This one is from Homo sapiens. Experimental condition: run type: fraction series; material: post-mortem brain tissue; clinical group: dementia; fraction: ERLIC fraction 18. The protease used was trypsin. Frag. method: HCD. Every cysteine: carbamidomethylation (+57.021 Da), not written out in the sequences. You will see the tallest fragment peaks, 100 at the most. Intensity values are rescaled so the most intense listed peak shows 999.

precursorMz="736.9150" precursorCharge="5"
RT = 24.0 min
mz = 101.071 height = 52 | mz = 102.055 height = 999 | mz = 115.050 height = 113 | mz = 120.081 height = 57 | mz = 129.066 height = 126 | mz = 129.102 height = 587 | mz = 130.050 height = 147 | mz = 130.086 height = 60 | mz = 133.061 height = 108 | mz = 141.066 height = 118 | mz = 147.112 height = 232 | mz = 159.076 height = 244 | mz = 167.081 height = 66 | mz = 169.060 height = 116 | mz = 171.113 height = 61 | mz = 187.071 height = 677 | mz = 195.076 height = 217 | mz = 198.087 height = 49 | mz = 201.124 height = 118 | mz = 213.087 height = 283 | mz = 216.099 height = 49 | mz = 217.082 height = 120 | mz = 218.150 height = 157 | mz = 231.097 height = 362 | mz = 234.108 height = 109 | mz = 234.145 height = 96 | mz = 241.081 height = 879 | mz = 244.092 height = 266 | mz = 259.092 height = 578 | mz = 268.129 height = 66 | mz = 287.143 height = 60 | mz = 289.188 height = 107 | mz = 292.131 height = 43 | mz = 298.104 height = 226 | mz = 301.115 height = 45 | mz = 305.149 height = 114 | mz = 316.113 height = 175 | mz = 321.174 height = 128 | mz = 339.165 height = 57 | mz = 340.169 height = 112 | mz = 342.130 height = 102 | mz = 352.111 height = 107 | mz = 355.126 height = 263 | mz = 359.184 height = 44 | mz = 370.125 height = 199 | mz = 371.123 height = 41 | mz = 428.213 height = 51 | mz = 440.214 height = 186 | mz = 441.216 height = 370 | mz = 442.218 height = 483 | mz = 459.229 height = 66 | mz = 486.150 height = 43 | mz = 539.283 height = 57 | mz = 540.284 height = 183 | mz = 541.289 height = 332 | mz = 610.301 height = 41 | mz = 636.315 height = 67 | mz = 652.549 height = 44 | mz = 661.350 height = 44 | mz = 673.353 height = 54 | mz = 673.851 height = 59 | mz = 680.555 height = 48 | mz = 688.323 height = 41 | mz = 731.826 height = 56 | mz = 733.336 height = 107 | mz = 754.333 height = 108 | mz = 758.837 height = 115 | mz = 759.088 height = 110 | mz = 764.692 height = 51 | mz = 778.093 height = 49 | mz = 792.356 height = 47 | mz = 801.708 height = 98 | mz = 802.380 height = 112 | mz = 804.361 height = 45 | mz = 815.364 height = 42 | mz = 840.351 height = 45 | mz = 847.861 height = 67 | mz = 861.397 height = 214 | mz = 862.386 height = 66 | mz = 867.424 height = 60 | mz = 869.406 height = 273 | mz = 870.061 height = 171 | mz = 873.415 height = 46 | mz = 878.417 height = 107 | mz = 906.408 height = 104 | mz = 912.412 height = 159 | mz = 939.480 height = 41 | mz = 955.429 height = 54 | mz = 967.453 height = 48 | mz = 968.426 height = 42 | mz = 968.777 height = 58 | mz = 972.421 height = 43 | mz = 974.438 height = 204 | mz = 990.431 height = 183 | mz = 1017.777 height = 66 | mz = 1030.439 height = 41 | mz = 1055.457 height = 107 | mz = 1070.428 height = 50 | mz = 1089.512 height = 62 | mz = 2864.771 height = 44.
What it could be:
  EEEEGGEGEEGEETKEAEEEEKKVEGAGEEQ[+0.9840]AAK (very likely, 90%)
Modified residues: deamidation on Q31
Chemical formula: C147H230N38O72
Theoretical neutral mass: 3679.5504 Da
Organism: Homo sapiens
Observed mass: 3679.539 Da
Order not fixed by the main ion series: G5-E7, G11-E19, G28-Q31
Annotation:
* 102.055 = a1
* 241.081 = b2-H2O
* 129.102 = y1-H2O
* 259.092 = b2
* 231.097 = a2
* 869.406 = y24+++
* 244.092 = internal EGG
* 147.112 = y1
* 298.104 = internal EEG-H2O
* 861.397 = y9
* 974.438 = y27+++
* 370.125 = b3-H2O
* 990.431 = y10
* 316.113 = internal EEG
* 912.412 = y25+++
* 218.150 = y2
* 201.124 = y2-NH3
* 802.380 = y15++
* 1055.457 = y30+++
* 733.336 = y7
* 289.188 = y3
* 1089.512 = y11
* 130.086 = y1-NH3
* 673.851 = y13++ 13C
* 673.353 = y13++
* 955.429 = y26+++
* 804.361 = y8
* 301.115 = internal GGEG
* 972.421 = y10-H2O